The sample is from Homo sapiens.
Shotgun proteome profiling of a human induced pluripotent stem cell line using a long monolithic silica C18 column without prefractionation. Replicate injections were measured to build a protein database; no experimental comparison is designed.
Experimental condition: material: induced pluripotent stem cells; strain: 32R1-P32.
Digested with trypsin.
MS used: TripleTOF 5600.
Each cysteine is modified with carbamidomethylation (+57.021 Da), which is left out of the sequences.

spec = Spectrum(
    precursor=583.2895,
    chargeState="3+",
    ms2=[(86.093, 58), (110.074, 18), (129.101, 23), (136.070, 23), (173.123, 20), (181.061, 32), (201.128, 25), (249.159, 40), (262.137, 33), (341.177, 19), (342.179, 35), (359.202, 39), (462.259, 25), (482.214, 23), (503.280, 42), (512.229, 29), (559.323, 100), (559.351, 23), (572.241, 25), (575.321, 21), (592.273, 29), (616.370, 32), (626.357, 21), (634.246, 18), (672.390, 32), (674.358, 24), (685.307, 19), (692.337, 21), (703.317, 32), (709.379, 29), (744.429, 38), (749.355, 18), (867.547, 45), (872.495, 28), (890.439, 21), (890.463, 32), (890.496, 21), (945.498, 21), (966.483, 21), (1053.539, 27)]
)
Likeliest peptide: MADSAASLEQQLEQVK
Conf.: probable, 90%
Runners-up: nothing close
Modifications: none | Calculated monoisotopic mass: 1746.8458 Da | Precursor error: +0.5 ppm | Matched intensity: 18% | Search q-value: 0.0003 | Source protein: Golgin subfamily A member 3 (GOLGA3, Q08378) | Measured neutral mass: 1746.847 Da | Residues whose order the peaks leave open: M1-S7, L8-E9, E13-K16
Peak identities: {"86.093": "L/I immonium", "503.280": "y4", "744.429": "y6", "616.370": "y5", "872.495": "y7", "634.246": "b7"}